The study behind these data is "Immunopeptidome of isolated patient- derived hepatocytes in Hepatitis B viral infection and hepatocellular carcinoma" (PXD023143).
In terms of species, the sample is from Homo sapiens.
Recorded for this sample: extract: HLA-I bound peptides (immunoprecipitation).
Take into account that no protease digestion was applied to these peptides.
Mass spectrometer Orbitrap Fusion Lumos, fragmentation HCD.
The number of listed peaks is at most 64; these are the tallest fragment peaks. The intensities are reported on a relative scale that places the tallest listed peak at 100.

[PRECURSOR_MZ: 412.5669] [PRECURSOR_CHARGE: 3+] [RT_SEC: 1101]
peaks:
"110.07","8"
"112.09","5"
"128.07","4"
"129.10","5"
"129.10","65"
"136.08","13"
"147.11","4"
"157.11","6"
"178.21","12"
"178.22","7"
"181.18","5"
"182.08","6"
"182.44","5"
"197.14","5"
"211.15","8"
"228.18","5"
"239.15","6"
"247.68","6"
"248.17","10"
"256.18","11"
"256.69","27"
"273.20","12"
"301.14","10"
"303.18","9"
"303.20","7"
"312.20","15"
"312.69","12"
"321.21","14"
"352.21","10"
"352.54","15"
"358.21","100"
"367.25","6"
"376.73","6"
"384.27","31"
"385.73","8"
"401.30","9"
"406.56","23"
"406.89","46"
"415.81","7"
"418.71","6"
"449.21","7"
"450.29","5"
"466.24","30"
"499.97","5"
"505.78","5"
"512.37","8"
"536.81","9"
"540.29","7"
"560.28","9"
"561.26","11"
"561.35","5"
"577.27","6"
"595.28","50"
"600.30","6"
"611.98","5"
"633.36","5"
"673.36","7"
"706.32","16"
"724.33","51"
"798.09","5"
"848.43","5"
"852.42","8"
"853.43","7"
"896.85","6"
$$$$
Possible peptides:
1. RVKKEEQRY (confidence 0.99)
Elemental formula: C53H90N18O16
Calculated monoisotopic mass: 1234.6782 Da
Error: +0.5 ppm
Share of listed intensity explained: 51%
Backbone bonds with an ion: 7 of 8
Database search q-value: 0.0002
Organism: Homo sapiens
Neutral mass: 1234.679 Da
Identified fragments: 182.08 y1, 466.24 y3, 595.28 y4, 724.33 y5, 852.42 y6, 540.29 y8^2, 256.18 b2, 384.27 b3, 512.37 b4, 256.69 b4^2, 321.21 b5^2, 385.73 b6^2, 449.21 y3-17, 577.27 y4-18, 706.32 y5-18, 239.15 b2-17, 367.25 b3-17, 247.68 b4-18^2, 248.17 b4-17^2, 312.20 b5-18^2, 312.69 b5-17^2, 376.73 b6-18^2, 228.18 a2, 406.56 precursor-18^3, 406.89 precursor-17^3, 112.09 imm R-17, 136.08 imm Y